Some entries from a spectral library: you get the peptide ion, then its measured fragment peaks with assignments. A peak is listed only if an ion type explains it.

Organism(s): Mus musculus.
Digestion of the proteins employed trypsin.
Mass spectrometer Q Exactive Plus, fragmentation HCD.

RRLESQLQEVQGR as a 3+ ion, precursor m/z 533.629
158.092 201 y1-NH3
175.119 999 y1
278.171 181 b4++
459.268 294 y4
527.954 171 precursor-NH3+++
528.285 197 precursor-NH3+++ M+1
570.809 299 b9++
588.310 433 y5
699.342 152 y6-NH3
716.368 328 y6
753.399 370 b6-NH3
829.452 168 y7
Conf.: 0.99

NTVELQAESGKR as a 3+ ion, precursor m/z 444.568
101.071 762 imm Q
102.055 572 imm E
175.119 864 y1
188.102 421 a2
216.098 301 b2
447.268 619 y4
576.310 466 y5
647.348 999 y6
775.405 636 y7
Conf.: 0.99